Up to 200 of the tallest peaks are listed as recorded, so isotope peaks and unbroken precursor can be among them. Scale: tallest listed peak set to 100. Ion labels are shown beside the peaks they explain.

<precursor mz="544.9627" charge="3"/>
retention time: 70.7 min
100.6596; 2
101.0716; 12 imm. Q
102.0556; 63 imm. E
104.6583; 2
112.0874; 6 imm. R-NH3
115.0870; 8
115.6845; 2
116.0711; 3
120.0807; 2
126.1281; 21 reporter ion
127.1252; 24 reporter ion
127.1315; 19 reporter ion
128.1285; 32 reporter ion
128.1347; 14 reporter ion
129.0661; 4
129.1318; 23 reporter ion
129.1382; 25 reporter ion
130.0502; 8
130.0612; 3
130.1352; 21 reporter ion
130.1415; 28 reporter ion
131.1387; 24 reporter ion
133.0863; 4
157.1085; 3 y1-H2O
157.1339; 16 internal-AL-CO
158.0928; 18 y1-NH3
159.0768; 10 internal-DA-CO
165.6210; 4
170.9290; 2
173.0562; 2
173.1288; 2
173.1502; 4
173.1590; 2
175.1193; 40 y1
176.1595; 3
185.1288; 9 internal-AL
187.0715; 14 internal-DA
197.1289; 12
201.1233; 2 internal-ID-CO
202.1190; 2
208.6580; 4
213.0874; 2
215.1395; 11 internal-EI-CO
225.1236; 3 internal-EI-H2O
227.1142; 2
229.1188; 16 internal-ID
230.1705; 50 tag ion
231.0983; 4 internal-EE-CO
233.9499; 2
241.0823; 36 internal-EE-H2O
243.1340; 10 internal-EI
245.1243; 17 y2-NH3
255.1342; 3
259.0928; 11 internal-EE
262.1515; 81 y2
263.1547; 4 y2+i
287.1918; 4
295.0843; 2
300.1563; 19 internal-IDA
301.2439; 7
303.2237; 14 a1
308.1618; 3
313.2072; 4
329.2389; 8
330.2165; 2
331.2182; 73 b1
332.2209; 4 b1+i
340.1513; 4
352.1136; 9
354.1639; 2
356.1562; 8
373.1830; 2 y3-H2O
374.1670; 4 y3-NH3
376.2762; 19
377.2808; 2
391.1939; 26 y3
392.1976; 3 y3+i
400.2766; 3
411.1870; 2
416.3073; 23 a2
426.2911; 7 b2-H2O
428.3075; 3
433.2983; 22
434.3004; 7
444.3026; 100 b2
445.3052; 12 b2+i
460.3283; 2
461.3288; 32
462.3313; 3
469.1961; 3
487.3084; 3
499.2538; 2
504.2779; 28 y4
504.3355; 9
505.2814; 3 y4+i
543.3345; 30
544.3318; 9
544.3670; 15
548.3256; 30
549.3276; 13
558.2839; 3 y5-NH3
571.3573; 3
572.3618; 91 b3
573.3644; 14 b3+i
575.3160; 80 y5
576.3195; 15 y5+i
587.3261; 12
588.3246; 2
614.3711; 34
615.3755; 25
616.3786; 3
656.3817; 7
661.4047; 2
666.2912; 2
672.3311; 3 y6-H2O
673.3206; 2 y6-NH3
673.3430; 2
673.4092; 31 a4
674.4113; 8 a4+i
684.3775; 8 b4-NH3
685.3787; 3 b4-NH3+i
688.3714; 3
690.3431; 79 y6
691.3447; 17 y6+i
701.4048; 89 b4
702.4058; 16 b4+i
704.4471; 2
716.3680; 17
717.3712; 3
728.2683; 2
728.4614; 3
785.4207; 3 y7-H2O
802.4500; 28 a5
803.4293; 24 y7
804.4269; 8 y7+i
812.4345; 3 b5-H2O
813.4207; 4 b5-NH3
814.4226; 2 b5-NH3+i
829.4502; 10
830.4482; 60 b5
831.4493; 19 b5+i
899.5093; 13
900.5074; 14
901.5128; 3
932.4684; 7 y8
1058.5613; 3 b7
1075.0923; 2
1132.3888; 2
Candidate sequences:
1) [TMT6plex]-TLQEEIDALESR: very high
PTMs: a TMT 6/10/11-plex tag on the N-terminus
Error: +5.7 ppm
Species: Mus musculus
Neutral mass: 1631.866 Da
Order taken from the database: none

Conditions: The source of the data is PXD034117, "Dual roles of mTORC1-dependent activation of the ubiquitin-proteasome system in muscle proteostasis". Source species: Mus musculus. Sample details: material: skeletal muscle. Digest: trypsin. These spectra were measured on Q Exactive HF.